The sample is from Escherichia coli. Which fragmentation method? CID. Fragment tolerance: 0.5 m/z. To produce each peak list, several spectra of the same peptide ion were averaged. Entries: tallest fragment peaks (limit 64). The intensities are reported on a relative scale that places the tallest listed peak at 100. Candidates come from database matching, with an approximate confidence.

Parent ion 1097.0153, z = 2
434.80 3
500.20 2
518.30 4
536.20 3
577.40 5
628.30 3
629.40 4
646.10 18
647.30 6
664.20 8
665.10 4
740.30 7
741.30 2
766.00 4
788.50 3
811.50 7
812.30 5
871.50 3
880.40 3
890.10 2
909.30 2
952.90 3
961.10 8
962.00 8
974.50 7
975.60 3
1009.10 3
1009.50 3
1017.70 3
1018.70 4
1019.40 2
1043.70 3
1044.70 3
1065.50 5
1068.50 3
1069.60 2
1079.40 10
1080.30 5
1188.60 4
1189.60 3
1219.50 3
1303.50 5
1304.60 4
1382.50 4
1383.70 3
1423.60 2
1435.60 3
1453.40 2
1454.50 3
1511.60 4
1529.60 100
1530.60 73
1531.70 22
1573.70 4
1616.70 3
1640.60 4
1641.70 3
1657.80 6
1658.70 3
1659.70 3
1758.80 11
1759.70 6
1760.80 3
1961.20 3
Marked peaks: 577.40 y5, 740.30 y6, 811.50 y7, 974.50 y8, 1188.60 y10, 1303.50 y11, 1529.60 y13, 1657.80 y14, 1758.80 y15, 961.10 y16^2, 536.20 b5, 664.20 b6, 1219.50 b11, 1382.50 b12, 1616.70 b14, 1511.60 y13-18, 518.30 b5-18, 646.10 b6-18, 1435.60 b13-18, 665.10 b6 isotope, 741.30 y6 isotope, 975.60 y8 isotope, 1189.60 y10 isotope, 1304.60 y11 isotope, 1383.70 b12 isotope, 1530.60 y13 isotope, 1658.70 y14 isotope, 1759.70 y15 isotope
Assignment: SALYTQPEDVDYAYTELSK (0.99)
PTMs: none
Molecular formula: C98H145N21O36
Calculated monoisotopic mass: 2192.0161 Da
Share of listed intensity explained: 68%
Species: Escherichia coli
Residues the ladder does not order: S1-L3, P7-E8, V10-D11, T15-K19